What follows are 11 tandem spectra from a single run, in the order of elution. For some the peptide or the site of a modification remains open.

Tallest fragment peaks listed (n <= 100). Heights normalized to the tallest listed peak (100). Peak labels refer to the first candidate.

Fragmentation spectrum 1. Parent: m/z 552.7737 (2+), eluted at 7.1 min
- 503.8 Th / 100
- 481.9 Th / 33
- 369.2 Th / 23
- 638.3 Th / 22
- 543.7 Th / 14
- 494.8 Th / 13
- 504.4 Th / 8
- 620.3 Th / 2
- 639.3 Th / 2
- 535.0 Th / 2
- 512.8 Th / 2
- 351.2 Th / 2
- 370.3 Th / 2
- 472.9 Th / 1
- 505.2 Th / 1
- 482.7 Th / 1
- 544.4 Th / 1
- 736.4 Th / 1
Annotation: 369.2 -> y_3 +PPR | 620.3 -> y_5-NH3 | 638.3 -> b_4-H3PO4 | 503.8 -> precursor-H3PO4^2 | 543.7 -> precursor-H2O^2 | 370.3 -> y_3+i | 639.3 -> b_4-H3PO4+i
Sequence: [TMT6plex]-THTS[Phospho]PPR 55%
Neutral mass: 1103.533 Da

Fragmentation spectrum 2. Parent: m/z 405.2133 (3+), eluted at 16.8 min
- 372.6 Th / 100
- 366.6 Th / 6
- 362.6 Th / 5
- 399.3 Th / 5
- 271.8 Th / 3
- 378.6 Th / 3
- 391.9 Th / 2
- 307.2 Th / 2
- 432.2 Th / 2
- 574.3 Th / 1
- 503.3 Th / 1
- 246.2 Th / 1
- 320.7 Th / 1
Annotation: 503.3 -> y_5 | 574.3 -> y_6 +A | 391.9 -> b_5^2 | 271.8 -> b_3-H3PO4^2 | 372.6 -> precursor-H3PO4^3 | 399.3 -> precursor-H2O^3
Sequence: [TMT6plex]-RSS[Phospho]AASLGR 45% / [TMT6plex]-RS[Phospho]SAASLGR 45%
Taxon: Mus musculus
Neutral mass: 1212.618 Da

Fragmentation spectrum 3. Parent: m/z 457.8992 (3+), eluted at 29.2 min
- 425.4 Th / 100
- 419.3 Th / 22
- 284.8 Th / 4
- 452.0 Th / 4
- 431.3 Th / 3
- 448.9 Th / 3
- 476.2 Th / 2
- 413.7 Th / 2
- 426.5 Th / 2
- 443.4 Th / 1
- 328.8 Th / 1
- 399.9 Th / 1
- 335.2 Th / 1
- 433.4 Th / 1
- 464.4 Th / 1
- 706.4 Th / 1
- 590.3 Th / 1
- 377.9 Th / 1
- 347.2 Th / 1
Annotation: 448.9 -> b_5^2 | 284.8 -> b_3-H3PO4^2 | 425.4 -> precursor-H3PO4^3 | 452.0 -> precursor-H2O^3
Sequence: [TMT6plex]-RLS[Phospho]TEEATR 98%
Share of listed intensity explained: 72%
Taxon: Mus musculus
Neutral mass: 1370.676 Da

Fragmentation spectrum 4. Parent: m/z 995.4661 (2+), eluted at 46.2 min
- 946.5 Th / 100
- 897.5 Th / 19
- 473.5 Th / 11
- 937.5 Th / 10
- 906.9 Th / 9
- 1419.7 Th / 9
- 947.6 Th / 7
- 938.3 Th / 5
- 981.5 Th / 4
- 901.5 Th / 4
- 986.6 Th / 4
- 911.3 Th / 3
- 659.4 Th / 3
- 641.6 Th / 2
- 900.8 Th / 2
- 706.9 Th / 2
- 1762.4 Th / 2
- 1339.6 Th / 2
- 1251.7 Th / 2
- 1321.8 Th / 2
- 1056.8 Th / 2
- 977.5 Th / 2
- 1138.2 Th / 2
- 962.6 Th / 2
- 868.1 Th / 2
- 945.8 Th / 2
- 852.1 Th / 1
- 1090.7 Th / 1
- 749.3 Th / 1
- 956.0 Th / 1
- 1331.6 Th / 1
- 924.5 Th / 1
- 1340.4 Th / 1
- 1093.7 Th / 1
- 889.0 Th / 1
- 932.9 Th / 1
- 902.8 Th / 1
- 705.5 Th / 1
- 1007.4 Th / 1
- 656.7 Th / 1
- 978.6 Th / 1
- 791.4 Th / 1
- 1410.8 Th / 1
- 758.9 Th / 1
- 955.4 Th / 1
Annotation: 473.5 -> y_2 +PK[TMT6plex] | 911.3 -> y_5 +PC[Carbamidomethyl]T[Phospho] | 659.4 -> b_4 | 981.5 -> b_7-H3PO4 | 1419.7 -> b_10-H3PO4 | 946.5 -> precursor-H3PO4^2 | 986.6 -> precursor-H2O^2
Sequence: [TMT6plex]-QEATPRS[Phospho]PC[Carbamidomethyl]T[Phospho]PK[TMT6plex] 65% / [TMT6plex]-QEAT[Phospho]PRSPC[Carbamidomethyl]T[Phospho]PK[TMT6plex] 25%
Taxon: Mus musculus
Neutral mass: 1988.918 Da

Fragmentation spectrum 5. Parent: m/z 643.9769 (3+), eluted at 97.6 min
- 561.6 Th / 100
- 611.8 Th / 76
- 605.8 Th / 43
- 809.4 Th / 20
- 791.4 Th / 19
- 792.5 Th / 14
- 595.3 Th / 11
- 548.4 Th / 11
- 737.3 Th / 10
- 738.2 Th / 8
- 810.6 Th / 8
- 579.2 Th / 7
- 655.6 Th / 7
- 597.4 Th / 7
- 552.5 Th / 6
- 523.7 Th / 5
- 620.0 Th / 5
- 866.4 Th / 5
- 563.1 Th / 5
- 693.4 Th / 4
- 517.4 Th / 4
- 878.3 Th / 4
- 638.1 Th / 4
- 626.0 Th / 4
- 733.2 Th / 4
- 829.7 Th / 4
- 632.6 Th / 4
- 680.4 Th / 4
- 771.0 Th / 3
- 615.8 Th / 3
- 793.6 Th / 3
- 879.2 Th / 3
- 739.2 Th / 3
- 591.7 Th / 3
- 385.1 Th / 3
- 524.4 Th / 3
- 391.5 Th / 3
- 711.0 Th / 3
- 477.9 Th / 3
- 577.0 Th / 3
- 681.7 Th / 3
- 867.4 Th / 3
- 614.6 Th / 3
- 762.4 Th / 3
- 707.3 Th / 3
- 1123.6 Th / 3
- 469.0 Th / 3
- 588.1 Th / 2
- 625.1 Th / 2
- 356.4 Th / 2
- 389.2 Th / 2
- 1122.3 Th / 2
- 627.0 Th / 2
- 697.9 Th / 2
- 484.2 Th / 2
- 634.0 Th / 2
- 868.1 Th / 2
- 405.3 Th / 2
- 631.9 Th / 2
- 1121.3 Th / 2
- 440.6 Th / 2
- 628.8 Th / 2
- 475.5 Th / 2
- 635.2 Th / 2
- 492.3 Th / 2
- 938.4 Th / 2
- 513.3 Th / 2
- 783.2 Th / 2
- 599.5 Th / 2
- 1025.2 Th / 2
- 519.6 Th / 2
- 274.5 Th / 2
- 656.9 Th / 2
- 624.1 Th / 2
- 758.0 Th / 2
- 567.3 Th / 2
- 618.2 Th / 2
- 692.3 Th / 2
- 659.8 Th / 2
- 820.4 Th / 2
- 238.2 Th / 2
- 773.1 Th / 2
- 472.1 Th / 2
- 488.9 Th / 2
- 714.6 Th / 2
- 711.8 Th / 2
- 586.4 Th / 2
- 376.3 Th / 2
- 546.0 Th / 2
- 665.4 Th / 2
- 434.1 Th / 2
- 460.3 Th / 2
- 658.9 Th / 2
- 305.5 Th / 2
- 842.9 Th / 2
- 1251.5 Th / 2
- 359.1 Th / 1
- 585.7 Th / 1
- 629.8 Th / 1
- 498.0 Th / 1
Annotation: 389.2 -> y_3 +DVR | 737.3 -> y_6 +GYQ | 866.4 -> y_7 +E | 561.6 -> y_10^2 +PSA | 809.4 -> b_5 | 597.4 -> b_9^2 | 513.3 -> b_3-H3PO4 | 548.4 -> b_9-H3PO4^2 | 791.4 -> b_5-H2O or y_14-H2O^2 | 810.6 -> b_5+i | 867.4 -> y_7+i
Sequence: [TMT6plex]-TLS[Phospho]PTPSAEGYQDVR 85% / [TMT6plex]-T[Phospho]LSPTPSAEGYQDVR 15%
Share of listed intensity explained: 33%
Taxon: Mus musculus
Neutral mass: 1928.909 Da

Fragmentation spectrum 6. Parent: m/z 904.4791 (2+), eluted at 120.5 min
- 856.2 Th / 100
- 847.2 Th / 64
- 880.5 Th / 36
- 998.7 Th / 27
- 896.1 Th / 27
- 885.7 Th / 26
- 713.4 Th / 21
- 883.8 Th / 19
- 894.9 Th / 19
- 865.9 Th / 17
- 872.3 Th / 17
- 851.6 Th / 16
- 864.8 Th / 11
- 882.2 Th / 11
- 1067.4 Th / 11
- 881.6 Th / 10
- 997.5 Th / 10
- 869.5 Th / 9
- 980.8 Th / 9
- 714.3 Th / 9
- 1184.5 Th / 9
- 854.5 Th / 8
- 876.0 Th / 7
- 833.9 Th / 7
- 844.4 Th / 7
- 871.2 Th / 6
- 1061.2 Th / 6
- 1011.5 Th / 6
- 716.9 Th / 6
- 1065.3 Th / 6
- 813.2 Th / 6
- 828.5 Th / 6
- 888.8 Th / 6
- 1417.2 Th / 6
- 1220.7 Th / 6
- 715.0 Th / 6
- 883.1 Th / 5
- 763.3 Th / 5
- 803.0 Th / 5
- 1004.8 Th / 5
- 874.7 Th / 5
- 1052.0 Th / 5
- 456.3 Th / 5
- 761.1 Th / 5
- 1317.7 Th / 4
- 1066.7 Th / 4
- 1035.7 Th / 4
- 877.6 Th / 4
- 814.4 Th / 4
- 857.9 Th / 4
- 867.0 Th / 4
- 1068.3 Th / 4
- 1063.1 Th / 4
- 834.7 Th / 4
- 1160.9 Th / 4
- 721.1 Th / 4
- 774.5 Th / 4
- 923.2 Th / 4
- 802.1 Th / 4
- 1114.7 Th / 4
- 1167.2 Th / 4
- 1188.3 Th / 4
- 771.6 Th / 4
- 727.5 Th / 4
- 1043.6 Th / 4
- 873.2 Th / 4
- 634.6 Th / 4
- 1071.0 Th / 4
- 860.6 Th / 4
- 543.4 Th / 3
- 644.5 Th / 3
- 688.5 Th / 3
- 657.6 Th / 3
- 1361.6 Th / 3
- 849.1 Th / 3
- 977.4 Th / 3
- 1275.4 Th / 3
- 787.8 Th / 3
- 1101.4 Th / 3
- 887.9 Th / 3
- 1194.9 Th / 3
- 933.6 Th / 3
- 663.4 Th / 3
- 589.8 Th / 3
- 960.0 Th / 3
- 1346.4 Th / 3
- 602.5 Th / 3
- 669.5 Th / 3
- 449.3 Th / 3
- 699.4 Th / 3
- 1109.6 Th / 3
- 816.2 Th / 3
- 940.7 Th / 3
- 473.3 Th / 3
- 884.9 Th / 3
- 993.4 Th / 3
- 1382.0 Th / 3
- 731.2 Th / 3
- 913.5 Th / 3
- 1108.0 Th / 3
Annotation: 997.5 -> y_10 | 456.3 -> b_2 +[TMT6plex]-LL | 543.4 -> b_3 +S | 644.5 -> b_4 +T | 1220.7 -> b_9 | 699.4 -> y_7-NH3 | 1066.7 -> y_11-H3PO4 | 713.4 -> b_5-H3PO4 | 1361.6 -> b_11-NH3 | 880.5 -> a_6 | 714.3 -> b_5-H3PO4+i
Sequence: [TMT6plex]-LLSTS[Phospho]PALQGTPASR 85%
Share of listed intensity explained: 13%
Taxon: Mus musculus
Neutral mass: 1806.944 Da

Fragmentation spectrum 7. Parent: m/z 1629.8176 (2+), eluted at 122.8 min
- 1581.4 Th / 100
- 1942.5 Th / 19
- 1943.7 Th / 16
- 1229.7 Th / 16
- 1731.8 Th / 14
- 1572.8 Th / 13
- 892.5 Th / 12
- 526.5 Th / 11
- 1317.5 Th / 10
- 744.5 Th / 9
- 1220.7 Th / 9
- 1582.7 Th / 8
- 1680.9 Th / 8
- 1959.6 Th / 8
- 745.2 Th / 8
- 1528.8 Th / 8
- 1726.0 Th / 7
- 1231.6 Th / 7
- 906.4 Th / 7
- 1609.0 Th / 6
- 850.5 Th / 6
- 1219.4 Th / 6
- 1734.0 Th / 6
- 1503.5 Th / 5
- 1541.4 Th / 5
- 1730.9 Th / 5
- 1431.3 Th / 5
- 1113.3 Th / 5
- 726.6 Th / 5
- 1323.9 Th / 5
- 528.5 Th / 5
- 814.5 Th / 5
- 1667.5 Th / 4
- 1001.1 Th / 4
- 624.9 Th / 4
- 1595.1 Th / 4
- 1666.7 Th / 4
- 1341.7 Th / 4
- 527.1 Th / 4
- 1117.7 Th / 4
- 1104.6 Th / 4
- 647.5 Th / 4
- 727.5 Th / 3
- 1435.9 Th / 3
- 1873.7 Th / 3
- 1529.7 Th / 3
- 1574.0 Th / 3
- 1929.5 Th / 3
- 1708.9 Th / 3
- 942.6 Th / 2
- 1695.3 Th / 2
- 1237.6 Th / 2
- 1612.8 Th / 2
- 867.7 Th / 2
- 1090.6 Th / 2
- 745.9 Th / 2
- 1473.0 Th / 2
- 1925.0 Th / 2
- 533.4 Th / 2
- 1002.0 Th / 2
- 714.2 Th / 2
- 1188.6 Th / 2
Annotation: 647.5 -> y_4 | 744.5 -> y_5 +P | 1229.7 -> y_11 | 1730.9 -> y_16 | 850.5 -> b_6 | 1117.7 -> b_9 +PAV | 1188.6 -> b_10 +A | 1528.8 -> b_13 +QPD | 533.4 -> y_3-NH3 | 1341.7 -> y_12-NH3 | 1925.0 -> y_18-H2O | 526.5 -> b_4-H3PO4 | 1090.6 -> b_10-H3PO4 | 1529.7 -> b_13+i
Sequence: [TMT6plex]-AAAT[Phospho]PEPAVAQPDSTALEGATGQAPPSSK[TMT6plex] 90%
Share of listed intensity explained: 17%
Taxon: Mus musculus
Neutral mass: 3257.621 Da

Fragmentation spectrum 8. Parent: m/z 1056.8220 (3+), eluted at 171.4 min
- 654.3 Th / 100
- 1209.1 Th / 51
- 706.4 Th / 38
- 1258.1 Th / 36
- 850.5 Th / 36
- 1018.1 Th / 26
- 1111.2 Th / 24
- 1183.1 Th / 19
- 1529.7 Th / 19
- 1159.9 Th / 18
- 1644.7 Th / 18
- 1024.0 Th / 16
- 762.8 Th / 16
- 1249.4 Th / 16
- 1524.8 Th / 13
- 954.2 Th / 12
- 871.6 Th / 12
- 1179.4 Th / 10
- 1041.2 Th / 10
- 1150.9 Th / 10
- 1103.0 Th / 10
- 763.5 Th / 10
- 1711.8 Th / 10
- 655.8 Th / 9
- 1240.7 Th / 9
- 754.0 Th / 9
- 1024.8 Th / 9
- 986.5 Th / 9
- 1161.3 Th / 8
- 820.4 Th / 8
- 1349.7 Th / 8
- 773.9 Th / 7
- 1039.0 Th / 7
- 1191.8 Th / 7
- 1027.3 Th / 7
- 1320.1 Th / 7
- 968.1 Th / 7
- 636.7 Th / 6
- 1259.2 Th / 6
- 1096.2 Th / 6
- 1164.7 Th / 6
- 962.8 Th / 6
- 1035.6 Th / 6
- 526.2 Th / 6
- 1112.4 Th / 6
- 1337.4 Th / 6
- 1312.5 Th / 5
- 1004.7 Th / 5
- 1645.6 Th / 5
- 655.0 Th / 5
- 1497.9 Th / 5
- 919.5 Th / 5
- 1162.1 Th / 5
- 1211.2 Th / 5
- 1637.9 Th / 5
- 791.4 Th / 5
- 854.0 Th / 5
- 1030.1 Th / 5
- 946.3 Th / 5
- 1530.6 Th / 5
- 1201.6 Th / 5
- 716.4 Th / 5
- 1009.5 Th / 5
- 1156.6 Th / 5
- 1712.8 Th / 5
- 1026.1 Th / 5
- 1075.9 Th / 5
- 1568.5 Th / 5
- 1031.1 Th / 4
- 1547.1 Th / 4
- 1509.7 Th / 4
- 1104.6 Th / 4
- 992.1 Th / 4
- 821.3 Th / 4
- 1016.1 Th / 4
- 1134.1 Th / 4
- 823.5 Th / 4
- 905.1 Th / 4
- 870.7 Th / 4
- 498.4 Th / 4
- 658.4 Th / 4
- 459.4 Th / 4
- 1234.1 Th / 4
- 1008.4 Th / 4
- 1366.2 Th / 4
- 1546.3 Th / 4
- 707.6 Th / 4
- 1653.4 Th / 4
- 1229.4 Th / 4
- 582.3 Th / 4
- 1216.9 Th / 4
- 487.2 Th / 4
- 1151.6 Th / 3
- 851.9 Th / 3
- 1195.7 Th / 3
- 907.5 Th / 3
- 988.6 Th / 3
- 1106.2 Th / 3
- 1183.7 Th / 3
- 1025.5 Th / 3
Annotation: 654.3 -> y_6 | 850.5 -> y_8 +PV | 1524.8 -> y_14 | 762.8 -> y_14^2 | 820.4 -> y_15^2 +D | 954.2 -> y_18^2 +PGL | 1183.1 -> y_22^2 | 1529.7 -> b_11 | 1644.7 -> b_12 +D | 871.6 -> b_13^2 +P | 1039.0 -> b_16^2 +TFS | 1159.9 -> b_18^2 +NQ | 1258.1 -> b_20^2 +PV | 754.0 -> y_14-H2O^2 | 988.6 -> y_19-H3PO4^2 | 1134.1 -> y_22-H3PO4^2 | 706.4 -> b_4-H3PO4 | 986.5 -> b_15-H2O^2 | 1111.2 -> b_18-H3PO4^2 | 707.6 -> b_4-H3PO4+i | 1530.6 -> b_11+i | 1645.6 -> b_12+i
Sequence: [TMT6plex]-TYET[Phospho]PPPS[Phospho]PGLDPTFSNQPVPPDAVR 80% / [TMT6plex]-T[Phospho]YETPPPS[Phospho]PGLDPTFSNQPVPPDAVR 5%
Taxon: Mus musculus
Neutral mass: 3167.444 Da

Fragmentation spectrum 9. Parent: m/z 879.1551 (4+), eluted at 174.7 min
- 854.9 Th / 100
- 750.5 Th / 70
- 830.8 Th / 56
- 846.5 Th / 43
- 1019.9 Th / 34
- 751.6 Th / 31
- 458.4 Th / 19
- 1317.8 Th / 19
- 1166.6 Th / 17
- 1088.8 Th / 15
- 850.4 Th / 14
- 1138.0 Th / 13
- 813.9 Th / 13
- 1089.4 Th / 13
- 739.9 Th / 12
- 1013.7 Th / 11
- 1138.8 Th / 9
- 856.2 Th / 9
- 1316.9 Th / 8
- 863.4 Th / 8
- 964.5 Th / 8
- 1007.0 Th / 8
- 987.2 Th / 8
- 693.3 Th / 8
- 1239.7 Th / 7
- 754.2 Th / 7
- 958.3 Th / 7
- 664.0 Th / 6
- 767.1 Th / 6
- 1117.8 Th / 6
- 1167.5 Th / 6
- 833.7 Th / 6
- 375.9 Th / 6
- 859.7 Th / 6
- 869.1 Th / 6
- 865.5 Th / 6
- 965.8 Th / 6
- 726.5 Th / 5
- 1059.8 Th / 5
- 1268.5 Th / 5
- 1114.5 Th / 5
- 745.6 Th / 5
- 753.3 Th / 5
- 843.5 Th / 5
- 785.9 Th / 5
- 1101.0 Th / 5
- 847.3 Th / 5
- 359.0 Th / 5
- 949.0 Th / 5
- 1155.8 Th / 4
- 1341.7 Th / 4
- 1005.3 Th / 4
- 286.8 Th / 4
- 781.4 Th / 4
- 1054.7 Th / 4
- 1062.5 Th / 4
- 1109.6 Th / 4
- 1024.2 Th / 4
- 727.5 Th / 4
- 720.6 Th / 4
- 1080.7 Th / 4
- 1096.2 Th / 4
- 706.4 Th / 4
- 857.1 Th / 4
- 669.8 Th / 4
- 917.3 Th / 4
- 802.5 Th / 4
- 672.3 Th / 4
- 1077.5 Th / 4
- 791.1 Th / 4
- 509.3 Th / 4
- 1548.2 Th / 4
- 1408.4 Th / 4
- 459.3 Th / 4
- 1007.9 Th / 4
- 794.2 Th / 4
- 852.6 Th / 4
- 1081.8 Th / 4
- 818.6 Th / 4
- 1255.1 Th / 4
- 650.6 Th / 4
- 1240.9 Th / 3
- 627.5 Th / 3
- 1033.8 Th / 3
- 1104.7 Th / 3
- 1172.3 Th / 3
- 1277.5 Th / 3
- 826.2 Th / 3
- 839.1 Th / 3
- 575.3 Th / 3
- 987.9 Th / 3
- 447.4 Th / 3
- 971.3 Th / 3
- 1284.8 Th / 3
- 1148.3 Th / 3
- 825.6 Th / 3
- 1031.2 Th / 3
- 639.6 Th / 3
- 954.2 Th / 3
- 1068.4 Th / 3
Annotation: 750.5 -> y_6 | 863.4 -> y_7 +L | 964.5 -> y_8 +T | 1239.7 -> y_11 +GFA | 1109.6 -> y_17^2 | 1019.9 -> y_23^3 | 458.4 -> b_2 +[TMT6plex]-LD | 1007.0 -> b_12^2 | 1088.8 -> b_13^2 +Y | 1138.0 -> b_14^2 +V | 1166.6 -> b_15^2 +G | 846.5 -> y_7-NH3 | 1013.7 -> y_23-H2O^3 | 958.3 -> b_12-H3PO4^2 | 1089.4 -> b_14-H3PO4^2 | 1117.8 -> b_15-H3PO4^2 | 854.9 -> precursor-H3PO4^4 | 459.3 -> b_2+i | 847.3 -> y_7-NH3+i | 1240.9 -> y_11+i
Sequence: [TMT6plex]-LDPYDS[Phospho]S[Phospho]EDDK[TMT6plex]EYVGFATLPNQVHR 65% / [TMT6plex]-LDPY[Phospho]DS[Phospho]SEDDK[TMT6plex]EYVGFATLPNQVHR 20% / [TMT6plex]-LDPY[Phospho]DSS[Phospho]EDDK[TMT6plex]EYVGFATLPNQVHR 10%
Taxon: Mus musculus
Neutral mass: 3512.591 Da

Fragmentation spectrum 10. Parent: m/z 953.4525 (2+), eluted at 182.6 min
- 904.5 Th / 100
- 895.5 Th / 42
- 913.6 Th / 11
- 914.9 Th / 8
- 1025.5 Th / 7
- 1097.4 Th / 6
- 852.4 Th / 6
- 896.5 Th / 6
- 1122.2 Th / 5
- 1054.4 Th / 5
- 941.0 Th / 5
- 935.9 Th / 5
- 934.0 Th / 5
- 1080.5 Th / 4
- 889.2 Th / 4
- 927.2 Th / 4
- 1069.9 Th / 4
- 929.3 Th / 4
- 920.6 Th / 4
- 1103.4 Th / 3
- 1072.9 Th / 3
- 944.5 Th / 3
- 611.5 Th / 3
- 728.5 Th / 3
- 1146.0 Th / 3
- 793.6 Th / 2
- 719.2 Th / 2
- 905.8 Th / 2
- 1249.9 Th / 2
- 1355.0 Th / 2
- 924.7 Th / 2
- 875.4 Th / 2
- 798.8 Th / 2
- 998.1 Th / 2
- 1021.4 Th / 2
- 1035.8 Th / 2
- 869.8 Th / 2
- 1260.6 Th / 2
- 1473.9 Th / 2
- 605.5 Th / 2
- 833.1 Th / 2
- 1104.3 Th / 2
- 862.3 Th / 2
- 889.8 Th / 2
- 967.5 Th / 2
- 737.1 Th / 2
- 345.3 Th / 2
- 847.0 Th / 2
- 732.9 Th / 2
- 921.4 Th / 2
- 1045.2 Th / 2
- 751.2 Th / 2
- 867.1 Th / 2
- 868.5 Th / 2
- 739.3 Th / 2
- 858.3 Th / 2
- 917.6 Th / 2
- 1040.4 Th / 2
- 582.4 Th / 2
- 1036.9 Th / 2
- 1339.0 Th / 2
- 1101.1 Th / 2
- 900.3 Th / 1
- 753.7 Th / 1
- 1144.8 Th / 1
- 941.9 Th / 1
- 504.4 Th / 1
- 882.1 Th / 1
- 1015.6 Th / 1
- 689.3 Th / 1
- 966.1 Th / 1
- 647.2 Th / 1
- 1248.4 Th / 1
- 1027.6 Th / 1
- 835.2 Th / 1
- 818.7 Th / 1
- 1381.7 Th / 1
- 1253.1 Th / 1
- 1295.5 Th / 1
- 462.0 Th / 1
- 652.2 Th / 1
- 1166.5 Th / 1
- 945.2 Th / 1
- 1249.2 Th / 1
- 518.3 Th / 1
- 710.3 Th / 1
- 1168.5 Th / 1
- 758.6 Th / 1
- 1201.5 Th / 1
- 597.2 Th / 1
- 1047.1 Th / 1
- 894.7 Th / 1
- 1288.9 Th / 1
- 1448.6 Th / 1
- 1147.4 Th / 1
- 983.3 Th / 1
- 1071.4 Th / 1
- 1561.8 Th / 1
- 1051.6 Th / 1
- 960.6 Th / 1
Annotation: 611.5 -> y_5 | 852.4 -> y_7 +LQ | 1080.5 -> y_9 +ID | 1054.4 -> b_7 | 728.5 -> b_5-H3PO4 | 904.5 -> precursor-H3PO4^2 | 944.5 -> precursor-H2O^2
Sequence: [TMT6plex]-DLNS[Phospho]SIDLQSFMAR 55% / [TMT6plex]-DLNSS[Phospho]IDLQSFMAR 45%
Taxon: Mus musculus
Neutral mass: 1904.890 Da

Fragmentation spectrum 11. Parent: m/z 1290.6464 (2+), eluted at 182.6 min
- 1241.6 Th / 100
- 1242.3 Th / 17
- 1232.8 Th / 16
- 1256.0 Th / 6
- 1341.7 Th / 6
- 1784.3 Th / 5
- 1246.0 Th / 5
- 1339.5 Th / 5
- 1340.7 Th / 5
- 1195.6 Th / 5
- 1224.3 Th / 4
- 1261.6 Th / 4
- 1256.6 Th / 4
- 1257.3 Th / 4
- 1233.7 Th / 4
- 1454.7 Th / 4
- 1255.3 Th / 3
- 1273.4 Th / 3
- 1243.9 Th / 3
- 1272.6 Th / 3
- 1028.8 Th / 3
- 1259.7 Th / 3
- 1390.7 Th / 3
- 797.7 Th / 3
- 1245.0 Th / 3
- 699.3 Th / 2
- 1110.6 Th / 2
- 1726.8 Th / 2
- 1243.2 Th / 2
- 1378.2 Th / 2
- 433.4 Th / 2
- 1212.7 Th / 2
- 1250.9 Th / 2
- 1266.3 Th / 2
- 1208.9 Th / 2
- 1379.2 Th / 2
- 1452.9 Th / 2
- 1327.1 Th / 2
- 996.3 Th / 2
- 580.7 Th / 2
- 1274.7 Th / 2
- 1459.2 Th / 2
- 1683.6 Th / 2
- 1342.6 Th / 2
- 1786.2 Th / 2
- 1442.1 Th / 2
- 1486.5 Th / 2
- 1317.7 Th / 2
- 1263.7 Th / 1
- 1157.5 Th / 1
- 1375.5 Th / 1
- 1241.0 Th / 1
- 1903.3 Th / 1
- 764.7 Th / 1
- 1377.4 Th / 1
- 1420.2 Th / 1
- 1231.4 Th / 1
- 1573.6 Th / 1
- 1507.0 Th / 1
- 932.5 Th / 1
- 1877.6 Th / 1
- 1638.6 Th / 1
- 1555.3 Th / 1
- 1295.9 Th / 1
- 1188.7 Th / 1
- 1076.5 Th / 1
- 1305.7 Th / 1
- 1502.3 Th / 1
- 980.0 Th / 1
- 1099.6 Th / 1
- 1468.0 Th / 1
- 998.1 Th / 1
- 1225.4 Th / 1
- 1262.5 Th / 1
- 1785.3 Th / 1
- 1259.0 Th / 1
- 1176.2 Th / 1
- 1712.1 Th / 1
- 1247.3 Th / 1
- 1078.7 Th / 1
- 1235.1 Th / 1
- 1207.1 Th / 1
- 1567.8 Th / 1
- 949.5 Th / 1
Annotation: 433.4 -> y_2 +GK[TMT6plex] | 1110.6 -> y_9 | 1454.7 -> y_12 +ETN | 797.7 -> b_5 | 699.3 -> b_5-H3PO4 | 1028.8 -> b_8-H3PO4 | 1241.6 -> precursor-H3PO4^2
Sequence: [TMT6plex]-ATLS[Phospho]DSEIETNSATSAIFGK[TMT6plex] 50% / [TMT6plex]-AT[Phospho]LSDSEIETNSATSAIFGK[TMT6plex] 25% / [TMT6plex]-ATLSDS[Phospho]EIETNSATSAIFGK[TMT6plex] 20%
Taxon: Mus musculus
Neutral mass: 2579.278 Da

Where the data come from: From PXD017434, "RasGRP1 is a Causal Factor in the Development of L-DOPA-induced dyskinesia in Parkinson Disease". Organism: Mus musculus. Striatum lysed in RIPA, acetone precipitated, reduced/alkylated, trypsin digested, TMT labelled and pooled; phosphopeptides enriched with Fe-NTA; nanoLC on PepMap C18 (240 min gradient), Orbitrap Fusion SPS-MS3. Experimental condition: material: striatum; treatment: L-DOPA; extract: phosphopeptide enrichment (Fe-NTA). Digest: trypsin. The spectra come from Orbitrap Fusion, and fragmentation was by CID. MS2 resolution: low (0.5 m/z tolerance).